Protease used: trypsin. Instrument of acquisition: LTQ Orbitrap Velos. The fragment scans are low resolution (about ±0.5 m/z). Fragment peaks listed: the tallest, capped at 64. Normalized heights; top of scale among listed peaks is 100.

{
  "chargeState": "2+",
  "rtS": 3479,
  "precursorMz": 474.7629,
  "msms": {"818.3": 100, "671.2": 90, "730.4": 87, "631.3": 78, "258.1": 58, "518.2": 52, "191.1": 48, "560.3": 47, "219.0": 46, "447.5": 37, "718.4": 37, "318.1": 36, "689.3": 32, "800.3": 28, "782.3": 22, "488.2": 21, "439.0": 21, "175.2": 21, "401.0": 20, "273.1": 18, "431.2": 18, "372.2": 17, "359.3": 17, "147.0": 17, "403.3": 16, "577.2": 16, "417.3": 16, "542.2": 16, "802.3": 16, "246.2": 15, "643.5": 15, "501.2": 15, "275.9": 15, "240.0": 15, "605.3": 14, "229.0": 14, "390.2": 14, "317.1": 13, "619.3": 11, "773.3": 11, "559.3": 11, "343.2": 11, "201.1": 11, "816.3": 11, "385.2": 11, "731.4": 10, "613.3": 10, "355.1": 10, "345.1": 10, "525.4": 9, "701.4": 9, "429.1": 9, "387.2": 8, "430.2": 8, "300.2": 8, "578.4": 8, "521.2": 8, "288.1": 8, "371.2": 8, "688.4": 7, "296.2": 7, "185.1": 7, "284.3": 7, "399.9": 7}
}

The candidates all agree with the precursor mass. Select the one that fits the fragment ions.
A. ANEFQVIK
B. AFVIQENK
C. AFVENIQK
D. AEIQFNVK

B. b and y ions that find a matching peak: 6 for A, 12 for B, 8 for C and 6 for D.

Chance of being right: 99%
Peak assignments: 147.0 y1, 390.2 y3, 518.2 y4, 631.3 y5, 730.4 y6, 219.0 b2, 318.1 b3, 431.2 b4, 559.3 b5, 688.4 b6, 802.3 b7, 201.1 b2-H2O, 300.2 b3-H2O, 542.2 b5-NH3, 191.1 a2, 731.4 y6 isotope